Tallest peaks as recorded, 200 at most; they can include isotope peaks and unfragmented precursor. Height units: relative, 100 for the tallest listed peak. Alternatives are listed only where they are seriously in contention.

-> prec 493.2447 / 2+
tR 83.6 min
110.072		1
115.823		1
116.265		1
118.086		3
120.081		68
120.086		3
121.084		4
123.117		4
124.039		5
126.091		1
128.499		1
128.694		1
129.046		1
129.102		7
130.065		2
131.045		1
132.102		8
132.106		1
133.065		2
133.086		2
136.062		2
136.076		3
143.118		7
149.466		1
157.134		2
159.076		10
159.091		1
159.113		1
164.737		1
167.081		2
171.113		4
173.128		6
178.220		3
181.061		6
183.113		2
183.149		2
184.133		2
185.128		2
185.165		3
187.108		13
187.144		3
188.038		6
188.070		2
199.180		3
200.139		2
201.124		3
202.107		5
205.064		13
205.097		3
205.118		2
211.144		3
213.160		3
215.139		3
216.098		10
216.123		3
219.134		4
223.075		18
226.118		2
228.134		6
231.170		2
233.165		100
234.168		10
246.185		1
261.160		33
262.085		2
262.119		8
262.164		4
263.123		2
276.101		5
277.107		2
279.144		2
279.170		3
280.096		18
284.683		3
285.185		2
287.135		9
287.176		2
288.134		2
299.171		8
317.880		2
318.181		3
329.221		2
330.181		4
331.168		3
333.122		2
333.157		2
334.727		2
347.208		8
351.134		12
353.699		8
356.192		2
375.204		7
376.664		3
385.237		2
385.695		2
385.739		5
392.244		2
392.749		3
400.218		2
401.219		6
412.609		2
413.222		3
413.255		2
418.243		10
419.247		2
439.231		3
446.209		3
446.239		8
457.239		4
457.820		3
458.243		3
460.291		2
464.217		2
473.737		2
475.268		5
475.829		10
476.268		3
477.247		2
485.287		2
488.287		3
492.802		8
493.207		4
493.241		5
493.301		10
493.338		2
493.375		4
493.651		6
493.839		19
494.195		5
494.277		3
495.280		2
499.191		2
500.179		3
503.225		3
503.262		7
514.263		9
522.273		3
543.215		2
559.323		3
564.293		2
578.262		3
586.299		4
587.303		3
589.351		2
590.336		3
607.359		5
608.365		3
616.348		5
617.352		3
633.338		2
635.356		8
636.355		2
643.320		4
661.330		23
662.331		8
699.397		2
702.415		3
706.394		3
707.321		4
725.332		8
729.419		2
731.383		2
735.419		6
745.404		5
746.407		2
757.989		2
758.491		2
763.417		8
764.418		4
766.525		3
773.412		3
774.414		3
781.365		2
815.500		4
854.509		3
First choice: FLFGGLAGM[Oxidation]G
Assignment confidence: very high
PTMs: oxidation on M9 | Calculated monoisotopic mass: 984.4739 Da | Precursor mass error: +1.0 ppm | Share of listed intensity explained: 54% | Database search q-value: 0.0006 | Organism: Homo sapiens
Fragment matches: imm. F 120.081, imm. F 13C 121.084, int. GL-CO 143.118, int. LA-CO 157.134, y2-CH4SO 159.076, int. GL 171.113, int. LA 185.128, y2-H2O 205.064, int. FG 205.097, y3-CH4SO 216.098, y2 223.075, int. GGL 228.134, a2 233.165, a2 13C 234.168, b2 261.160, y3-H2O 262.085, int. FGG 262.119, b2 13C 262.164, int. FGG 13C 263.123, int. AGM[Oxidation] 276.101, int. AGM[Oxidation] 13C 277.107, y3 280.096, y4-CH4SO 287.135, int. GGLA 299.171, int. LFG 318.181, y4-H2O 333.122, y4 351.134, int. LFGG 375.204, y5-CH4SO 400.218, y6-CH4SO 457.239, y5 464.217, precursor++ 493.241, a5 494.277, y7-CH4SO 514.263, b5 522.273, y7 578.262, a6 607.359, a6 13C 608.365, b6 635.356, b6 13C 636.355, y8-CH4SO 661.330, y8-CH4SO 13C 662.331, b7 706.394, y8 725.332, a8 735.419, b8-H2O 745.404, b8-H2O 13C 746.407, b8 763.417, b8 13C 764.418, y9-CH4SO 774.414

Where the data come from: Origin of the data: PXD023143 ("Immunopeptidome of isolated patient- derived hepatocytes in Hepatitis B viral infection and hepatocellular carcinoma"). The sample is from Homo sapiens. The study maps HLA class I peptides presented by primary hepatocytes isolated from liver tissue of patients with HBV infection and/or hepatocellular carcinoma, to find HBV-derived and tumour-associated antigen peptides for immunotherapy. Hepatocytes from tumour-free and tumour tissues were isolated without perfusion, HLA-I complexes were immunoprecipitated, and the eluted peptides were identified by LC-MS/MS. Keep in mind that nobody digested this sample with a protease before measuring it. Setup: Orbitrap Fusion Lumos, HCD.